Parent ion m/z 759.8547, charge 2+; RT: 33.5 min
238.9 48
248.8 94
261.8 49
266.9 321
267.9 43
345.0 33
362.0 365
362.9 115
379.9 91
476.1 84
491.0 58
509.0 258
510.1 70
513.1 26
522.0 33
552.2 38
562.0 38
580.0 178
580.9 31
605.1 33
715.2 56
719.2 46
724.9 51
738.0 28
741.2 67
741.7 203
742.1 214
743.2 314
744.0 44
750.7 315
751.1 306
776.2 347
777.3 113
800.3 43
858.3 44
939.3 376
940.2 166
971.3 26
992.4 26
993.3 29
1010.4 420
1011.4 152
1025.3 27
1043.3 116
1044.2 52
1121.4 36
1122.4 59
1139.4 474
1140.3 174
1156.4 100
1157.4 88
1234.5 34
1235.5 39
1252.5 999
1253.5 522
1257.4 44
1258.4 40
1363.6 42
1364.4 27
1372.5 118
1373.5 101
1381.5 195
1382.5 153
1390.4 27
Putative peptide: HELEAYGNELTDK
How sure: secure
Formula: C65H99N17O25
Precursor mass error: -3.3 ppm
Intensity explained: 87%
Stretches of unproven order: none
Matched peaks:
- 238.9: a2+
- 248.8: b2-H2O+
- 266.9: b2+
- 345.0: y3-H2O+
- 362.0: b3-H2O+
- 362.9: b3-H2O+ isotope
- 379.9: b3+
- 476.1: y4+
- 491.0: b4-H2O+
- 509.0: b4+
- 510.1: b4+ isotope
- 552.2: a5+
- 562.0: b5-H2O+
- 580.0: b5+
- 580.9: b5+ isotope
- 605.1: y5+
- 715.2: a6+
- 719.2: y6+
- 743.2: b6+
- 744.0: b6+ isotope
- 750.7: precursor-H2O++
- 776.2: y7+
- 777.3: y7+ isotope
- 800.3: b7+
- 939.3: y8+
- 940.2: y8+ isotope
- 992.4: y9-H2O+
- 993.3: y9-NH3+
- 1010.4: y9+
- 1011.4: y9+ isotope
- 1025.3: b9-H2O+
- 1043.3: b9+
- 1044.2: b9+ isotope
- 1121.4: y10-H2O+
- 1122.4: y10-NH3+
- 1139.4: y10+
- 1140.3: y10+ isotope
- 1156.4: b10+
- 1157.4: b10+ isotope
- 1234.5: y11-H2O+
- 1235.5: y11-NH3+
- 1252.5: y11+
- 1253.5: y11+ isotope
- 1257.4: b11+
- 1258.4: b11+ isotope
- 1363.6: y12-H2O+
- 1372.5: b12+
- 1373.5: b12+ isotope
- 1381.5: y12+
- 1382.5: y12+ isotope

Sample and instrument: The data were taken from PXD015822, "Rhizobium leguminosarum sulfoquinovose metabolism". Species of origin: Rhizobium cf. leguminosarum. Conditions of this sample: material: whole cell lysate; treatment: sulfoquinovose. Protease used: trypsin. Instrument = LTQ Orbitrap Elite; fragmentation = CID. The fragment scans are low resolution (about ±0.5 m/z).